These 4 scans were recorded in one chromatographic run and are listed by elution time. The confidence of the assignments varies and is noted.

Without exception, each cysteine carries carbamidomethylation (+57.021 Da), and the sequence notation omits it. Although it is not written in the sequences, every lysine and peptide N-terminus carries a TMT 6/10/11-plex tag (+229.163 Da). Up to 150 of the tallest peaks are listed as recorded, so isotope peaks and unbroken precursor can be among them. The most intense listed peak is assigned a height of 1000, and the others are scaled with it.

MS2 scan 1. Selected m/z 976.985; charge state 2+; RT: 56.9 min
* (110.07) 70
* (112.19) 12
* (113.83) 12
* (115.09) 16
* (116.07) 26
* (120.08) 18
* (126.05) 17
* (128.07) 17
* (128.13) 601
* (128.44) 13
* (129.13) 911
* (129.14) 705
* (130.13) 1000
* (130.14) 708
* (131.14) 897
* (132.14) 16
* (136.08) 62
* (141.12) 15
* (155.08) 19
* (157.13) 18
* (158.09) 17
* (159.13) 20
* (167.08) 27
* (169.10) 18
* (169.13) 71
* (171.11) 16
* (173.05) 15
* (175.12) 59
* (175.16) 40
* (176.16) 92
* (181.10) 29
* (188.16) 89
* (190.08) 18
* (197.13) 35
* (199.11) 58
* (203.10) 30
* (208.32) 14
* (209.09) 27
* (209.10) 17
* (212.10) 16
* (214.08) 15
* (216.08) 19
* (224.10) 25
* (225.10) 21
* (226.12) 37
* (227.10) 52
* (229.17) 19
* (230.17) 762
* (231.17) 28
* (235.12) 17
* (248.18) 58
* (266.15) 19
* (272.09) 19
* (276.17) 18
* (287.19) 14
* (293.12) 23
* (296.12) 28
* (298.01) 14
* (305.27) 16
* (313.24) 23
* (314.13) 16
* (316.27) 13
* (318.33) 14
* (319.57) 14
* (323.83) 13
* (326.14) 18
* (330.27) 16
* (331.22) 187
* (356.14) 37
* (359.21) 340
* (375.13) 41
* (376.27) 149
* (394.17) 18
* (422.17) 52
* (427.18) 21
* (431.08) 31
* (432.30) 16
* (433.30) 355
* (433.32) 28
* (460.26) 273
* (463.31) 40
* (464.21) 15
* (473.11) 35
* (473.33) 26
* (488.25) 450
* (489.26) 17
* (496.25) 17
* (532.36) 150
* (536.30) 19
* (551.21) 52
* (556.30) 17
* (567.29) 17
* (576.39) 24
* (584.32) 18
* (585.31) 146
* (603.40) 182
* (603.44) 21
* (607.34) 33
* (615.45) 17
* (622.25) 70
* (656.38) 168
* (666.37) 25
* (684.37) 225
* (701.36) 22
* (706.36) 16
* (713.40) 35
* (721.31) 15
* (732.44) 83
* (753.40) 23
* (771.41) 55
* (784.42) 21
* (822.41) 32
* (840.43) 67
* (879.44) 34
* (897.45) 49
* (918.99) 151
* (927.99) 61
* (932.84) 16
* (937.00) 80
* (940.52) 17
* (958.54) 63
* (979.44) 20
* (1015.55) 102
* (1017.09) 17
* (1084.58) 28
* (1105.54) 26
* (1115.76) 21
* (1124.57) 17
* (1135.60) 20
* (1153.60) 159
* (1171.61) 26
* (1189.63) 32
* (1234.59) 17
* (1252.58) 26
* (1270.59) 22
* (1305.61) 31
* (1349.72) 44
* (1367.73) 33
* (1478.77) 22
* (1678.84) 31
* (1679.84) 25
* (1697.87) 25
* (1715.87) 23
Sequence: EEPVSS[Phospho]GPEEAVGK
Est. probability: 0.98
Modified residues: phosphorylation on S6
Elemental formula: C75[13C]8H136N17[15N]2O32P
Organism: Homo sapiens
Peak annotations: reporter ion = 128.13; reporter ion = 129.13; reporter ion = 129.14; reporter ion = 130.13; reporter ion = 130.14; reporter ion = 131.14; reporter ion isotope = 132.14; internal-GP = 155.08; internal-PV-CO = 169.13; internal-AV = 171.11; internal-PV = 197.13; internal-EP-CO = 199.11; internal-EP-H2O = 209.09; internal-EP = 227.10; intact tag = 230.17; intact tag isotope = 231.17; a1 = 331.22; internal-PEE = 356.14; b1 = 359.21; y1 = 376.27; internal-PEEA = 427.18; y2 = 433.30; a2 = 460.26; b2 = 488.25; b2 isotope = 489.26; y3 = 532.36; b3 = 585.31; y4 = 603.40; a4 = 656.38; b4-H2O = 666.37; b4 = 684.37; y5 = 732.44; b5-H2O = 753.40; b5 = 771.41; b6-H3PO4 = 840.43; b7-H3PO4 = 897.45; precursor-H3PO4²⁺ = 927.99; y7-H2O = 940.52; y7 = 958.54; y8 = 1015.55; y9-H3PO4 = 1084.58; y10-H3PO4 = 1171.61; b10-H3PO4 = 1252.58; y12-H3PO4 = 1367.73

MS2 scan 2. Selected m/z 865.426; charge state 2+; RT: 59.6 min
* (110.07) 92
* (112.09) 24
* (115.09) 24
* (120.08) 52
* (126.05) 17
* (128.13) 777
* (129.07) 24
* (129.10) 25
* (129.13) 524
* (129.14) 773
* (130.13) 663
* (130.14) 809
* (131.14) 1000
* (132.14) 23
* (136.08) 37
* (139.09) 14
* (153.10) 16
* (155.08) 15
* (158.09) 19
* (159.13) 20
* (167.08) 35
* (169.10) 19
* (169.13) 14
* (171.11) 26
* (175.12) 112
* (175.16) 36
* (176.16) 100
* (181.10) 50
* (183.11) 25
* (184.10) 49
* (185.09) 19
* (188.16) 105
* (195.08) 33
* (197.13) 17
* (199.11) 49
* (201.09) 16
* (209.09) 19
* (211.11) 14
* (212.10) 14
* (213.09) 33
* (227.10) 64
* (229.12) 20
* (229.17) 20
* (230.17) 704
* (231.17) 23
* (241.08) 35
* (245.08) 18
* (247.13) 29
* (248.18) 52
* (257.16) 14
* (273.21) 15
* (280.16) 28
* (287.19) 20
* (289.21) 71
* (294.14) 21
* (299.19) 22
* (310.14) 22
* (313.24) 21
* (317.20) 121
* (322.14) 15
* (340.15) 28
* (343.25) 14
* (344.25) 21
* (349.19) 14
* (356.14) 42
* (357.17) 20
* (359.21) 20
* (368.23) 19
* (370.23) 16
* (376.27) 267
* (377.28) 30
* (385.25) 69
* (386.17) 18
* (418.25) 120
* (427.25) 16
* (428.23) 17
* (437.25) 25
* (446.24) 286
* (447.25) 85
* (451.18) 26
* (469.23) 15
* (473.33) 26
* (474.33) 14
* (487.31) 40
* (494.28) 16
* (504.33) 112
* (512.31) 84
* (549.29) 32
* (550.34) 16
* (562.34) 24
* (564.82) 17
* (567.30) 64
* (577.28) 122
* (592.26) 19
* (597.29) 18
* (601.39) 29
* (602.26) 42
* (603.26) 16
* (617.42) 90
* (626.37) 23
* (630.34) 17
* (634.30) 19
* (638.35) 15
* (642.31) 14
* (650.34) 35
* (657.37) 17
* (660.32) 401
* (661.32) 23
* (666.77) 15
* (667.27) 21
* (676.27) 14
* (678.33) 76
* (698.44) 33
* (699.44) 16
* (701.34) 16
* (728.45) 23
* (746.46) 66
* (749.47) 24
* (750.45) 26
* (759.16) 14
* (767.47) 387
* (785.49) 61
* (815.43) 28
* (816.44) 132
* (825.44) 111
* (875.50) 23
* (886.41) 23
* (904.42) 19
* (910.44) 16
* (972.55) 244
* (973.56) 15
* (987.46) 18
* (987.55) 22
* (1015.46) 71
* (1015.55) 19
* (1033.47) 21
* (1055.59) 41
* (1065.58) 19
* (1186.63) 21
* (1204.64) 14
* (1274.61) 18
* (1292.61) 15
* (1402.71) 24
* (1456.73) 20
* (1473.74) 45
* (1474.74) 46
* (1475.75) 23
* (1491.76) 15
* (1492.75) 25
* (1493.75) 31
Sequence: SEMT[Phospho]PEELQK
Est. probability: 0.99
Modified residues: phosphorylation on T4
Elemental formula: C65[13C]8H123N14[15N]2O27PS
Organism: Homo sapiens
Peak annotations: reporter ion = 128.13; reporter ion = 129.13; reporter ion = 129.14; reporter ion = 130.13; reporter ion = 130.14; reporter ion = 131.14; reporter ion isotope = 132.14; intact tag = 230.17; intact tag isotope = 231.17; a1 = 289.21; b1 = 317.20; internal-PEE = 356.14; y1 = 376.27; y1 isotope = 377.28; a2 = 418.25; b2-H2O = 428.23; b2 = 446.24; internal-PEEL = 469.23; y2-NH3 = 487.31; y2 = 504.33; a3 = 549.29; b3 = 577.28; internal-PEELQ = 597.29; y3 = 617.42; b4-H3PO4 = 660.32; b4-H3PO4 isotope = 661.32; y4-H2O = 728.45; y4 = 746.46; precursor-H3PO4²⁺ = 816.44; y5 = 875.50; b6-H3PO4 = 886.41; y6 = 972.55; y6 isotope = 973.56; b7-H3PO4 = 1015.46; y7-H3PO4 = 1055.59; y8-H3PO4 = 1186.63

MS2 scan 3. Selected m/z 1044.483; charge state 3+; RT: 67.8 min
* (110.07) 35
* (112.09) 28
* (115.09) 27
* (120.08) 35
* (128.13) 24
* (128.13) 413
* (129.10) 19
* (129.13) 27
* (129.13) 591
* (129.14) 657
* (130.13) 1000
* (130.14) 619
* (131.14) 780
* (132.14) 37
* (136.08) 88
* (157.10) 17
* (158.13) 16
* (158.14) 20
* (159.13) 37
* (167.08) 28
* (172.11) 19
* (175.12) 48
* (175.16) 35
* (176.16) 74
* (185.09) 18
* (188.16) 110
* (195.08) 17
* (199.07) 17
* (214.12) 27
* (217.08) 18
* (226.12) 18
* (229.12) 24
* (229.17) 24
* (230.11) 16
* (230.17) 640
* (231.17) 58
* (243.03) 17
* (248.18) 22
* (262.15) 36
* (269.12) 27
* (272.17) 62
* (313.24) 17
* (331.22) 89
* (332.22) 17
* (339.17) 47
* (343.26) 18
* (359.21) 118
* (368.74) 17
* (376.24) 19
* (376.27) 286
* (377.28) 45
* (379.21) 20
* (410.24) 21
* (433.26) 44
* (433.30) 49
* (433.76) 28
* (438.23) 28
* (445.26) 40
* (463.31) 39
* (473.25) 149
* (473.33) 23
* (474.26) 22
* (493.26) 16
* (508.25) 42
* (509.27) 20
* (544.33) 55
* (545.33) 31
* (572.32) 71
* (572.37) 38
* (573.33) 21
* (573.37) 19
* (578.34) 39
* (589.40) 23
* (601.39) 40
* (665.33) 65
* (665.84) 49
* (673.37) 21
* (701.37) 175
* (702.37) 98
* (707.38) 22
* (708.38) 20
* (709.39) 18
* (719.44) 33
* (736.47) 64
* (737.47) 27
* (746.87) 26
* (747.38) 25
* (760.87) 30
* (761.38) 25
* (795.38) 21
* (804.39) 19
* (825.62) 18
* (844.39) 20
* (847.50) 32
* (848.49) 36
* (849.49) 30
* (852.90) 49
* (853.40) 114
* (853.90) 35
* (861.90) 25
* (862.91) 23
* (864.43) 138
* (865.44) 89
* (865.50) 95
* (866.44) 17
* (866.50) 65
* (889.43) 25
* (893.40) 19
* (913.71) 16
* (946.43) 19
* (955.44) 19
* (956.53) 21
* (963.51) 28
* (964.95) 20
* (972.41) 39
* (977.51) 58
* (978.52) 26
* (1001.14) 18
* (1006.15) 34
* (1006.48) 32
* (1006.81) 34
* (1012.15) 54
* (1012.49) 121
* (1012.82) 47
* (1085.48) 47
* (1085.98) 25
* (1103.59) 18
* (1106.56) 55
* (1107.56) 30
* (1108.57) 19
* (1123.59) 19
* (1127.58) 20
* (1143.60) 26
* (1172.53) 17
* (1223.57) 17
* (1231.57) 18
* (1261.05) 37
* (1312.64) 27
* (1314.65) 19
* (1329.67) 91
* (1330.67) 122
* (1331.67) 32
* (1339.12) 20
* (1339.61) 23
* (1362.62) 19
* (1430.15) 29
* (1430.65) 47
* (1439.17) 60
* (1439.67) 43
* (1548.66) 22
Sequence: ENVEYIEREES[Phospho]DGEYDEFGRK
Est. probability: 0.99
Modified residues: phosphorylation on S11
Elemental formula: C126[13C]8H202N31[15N]2O51P
Organism: Homo sapiens
Peak annotations: immonium R-NH3 = 112.09; immonium F = 120.08; reporter ion = 128.13; reporter ion = 128.13; reporter ion = 129.13; reporter ion = 129.13; reporter ion = 129.14; reporter ion = 130.13; reporter ion = 130.14; reporter ion = 131.14; reporter ion isotope = 132.14; immonium Y = 136.08; internal-NV = 214.12; internal-VE = 229.12; intact tag = 230.17; intact tag isotope = 231.17; a1 = 331.22; a1 isotope = 332.22; b1 = 359.21; y4²⁺ = 368.74; y1 = 376.27; y1 isotope = 377.28; y5²⁺ = 433.26; y5²⁺ isotope = 433.76; a2 = 445.26; b2 = 473.25; b2 isotope = 474.26; a3 = 544.33; a3 isotope = 545.33; b3 = 572.32; y3-NH3 = 572.37; b3 isotope = 573.33; y3-NH3 isotope = 573.37; y3 = 589.40; y9²⁺ = 665.33; y9²⁺ isotope = 665.84; a4 = 673.37; b4 = 701.37; b4 isotope = 702.37; y4-NH3 = 719.44; y4 = 736.47; y4 isotope = 737.47; b10²⁺ = 760.87; b10²⁺ isotope = 761.38; b11-H3PO4²⁺ = 795.38; y5-H2O = 847.50; b12-H3PO4²⁺ = 852.90; b5 = 864.43; y5 = 865.50; y5 isotope = 866.50; y6-NH3 = 963.51; b6 = 977.51; b6 isotope = 978.52; b7 = 1106.56; b7 isotope = 1107.56; b7 2nd isotope = 1108.57; y7 = 1143.60; y18-H3PO4²⁺ = 1231.57; y9-NH3 = 1312.64; y9 = 1329.67; y9 isotope = 1330.67; y9 2nd isotope = 1331.67

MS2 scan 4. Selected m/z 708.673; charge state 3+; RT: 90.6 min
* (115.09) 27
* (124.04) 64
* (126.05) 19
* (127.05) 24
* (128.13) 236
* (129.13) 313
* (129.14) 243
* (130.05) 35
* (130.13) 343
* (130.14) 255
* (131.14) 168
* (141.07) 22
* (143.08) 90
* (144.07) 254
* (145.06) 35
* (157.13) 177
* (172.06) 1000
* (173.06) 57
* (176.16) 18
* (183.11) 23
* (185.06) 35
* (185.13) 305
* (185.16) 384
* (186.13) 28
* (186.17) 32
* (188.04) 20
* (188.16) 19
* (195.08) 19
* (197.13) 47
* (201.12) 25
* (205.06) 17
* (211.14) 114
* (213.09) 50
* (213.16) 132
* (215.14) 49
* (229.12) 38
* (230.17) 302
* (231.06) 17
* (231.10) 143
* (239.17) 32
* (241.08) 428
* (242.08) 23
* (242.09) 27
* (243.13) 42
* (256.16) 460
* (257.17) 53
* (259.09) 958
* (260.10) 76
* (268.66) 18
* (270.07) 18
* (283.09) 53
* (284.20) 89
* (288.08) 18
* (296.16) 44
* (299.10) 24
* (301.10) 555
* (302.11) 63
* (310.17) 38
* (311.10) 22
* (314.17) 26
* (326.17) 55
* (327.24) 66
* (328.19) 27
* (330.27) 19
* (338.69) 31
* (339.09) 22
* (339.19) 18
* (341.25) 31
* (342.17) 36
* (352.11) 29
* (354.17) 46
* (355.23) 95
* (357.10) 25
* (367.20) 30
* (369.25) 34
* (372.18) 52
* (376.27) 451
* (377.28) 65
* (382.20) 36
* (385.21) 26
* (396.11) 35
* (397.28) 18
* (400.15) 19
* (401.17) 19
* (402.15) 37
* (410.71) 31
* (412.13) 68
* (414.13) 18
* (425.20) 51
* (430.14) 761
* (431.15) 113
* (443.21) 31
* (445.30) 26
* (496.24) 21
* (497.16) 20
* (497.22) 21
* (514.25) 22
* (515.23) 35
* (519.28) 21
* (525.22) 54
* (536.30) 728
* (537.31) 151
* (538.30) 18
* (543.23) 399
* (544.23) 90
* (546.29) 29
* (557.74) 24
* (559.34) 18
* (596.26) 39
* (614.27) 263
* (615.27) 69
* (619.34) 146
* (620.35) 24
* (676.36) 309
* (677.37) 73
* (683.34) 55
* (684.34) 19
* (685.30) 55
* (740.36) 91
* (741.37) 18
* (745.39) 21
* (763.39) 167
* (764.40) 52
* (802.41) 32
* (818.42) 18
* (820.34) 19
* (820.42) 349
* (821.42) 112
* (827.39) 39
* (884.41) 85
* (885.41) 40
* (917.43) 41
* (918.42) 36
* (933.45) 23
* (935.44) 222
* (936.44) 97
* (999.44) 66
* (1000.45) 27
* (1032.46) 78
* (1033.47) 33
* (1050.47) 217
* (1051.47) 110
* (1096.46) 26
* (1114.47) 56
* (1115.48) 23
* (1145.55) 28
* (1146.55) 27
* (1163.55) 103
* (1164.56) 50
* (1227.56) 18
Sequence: AM[Oxidation]LDSGIY[Phospho]PPGS[Phospho]PGK
Est. probability: 0.75
Runners-up: something unlisted (0.25)
Peak annotations: reporter ion = 128.13; reporter ion = 129.13; reporter ion = 129.14; reporter ion = 130.13; reporter ion = 130.14; reporter ion = 131.14; y1 = 376.27; y1 isotope = 377.28; y8²⁺ = 596.26; b4 = 676.36; b4 isotope = 677.37; b5-H2O = 745.39; b5 = 763.39; b5 isotope = 764.40; b6-H2O = 802.41; b6 = 820.42; b6 isotope = 821.42

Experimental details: Source species: Homo sapiens. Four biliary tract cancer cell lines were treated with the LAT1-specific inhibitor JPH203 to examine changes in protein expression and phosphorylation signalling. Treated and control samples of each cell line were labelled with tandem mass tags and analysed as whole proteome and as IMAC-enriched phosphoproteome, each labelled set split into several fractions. The sample was digested using trypsin. For these measurements the instrument was Q Exactive.